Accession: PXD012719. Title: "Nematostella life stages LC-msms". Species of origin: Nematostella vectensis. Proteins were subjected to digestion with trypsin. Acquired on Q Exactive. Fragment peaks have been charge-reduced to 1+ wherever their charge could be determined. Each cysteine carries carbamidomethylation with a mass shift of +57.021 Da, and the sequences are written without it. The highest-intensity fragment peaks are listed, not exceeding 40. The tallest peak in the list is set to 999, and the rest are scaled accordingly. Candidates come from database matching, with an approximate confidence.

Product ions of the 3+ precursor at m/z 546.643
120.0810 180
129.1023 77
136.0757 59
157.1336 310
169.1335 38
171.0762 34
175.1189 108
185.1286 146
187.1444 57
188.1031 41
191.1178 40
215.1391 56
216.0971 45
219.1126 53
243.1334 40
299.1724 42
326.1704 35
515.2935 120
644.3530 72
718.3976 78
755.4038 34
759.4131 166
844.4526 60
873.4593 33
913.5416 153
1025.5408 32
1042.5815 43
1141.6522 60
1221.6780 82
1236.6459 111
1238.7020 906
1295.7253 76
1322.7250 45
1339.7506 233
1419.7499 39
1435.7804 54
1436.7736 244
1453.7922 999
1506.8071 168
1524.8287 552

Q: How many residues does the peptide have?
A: 14 residues.

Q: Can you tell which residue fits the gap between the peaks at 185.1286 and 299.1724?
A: Spacing 114.0438 -> asparagine (N), residue mass 114.0429.

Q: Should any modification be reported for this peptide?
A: None to report.

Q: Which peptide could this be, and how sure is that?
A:
1) LANTPVELRPMQIR - near certain

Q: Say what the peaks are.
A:
y(1) 175.1189
y(5) 644.3530
y(7) 913.5416
y(8) 1042.5815
y(9) 1141.6522
y(10) 1238.7020
y(11) 1339.7506
y(12) 1453.7922
y(13) 1524.8287
b(2) 185.1286
b(3) 299.1724
y(10)-NH3 1221.6780
y(11)-NH3 1322.7250
y(12)-H2O 1435.7804
y(12)-NH3 1436.7736
y(12)-H2O²⁺ 718.3976
y(13)-H2O 1506.8071
a(2) 157.1336
int(NT-CO) 188.1031
int(EL-CO) 215.1391
int(NT) 216.0971
int(EL) 243.1334
int(PVE) 326.1704

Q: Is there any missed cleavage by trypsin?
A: None.

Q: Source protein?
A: Alpha-mannosidase (NEMVEDRAFT_v1g244860, A7SFA1), residues 969 to 982.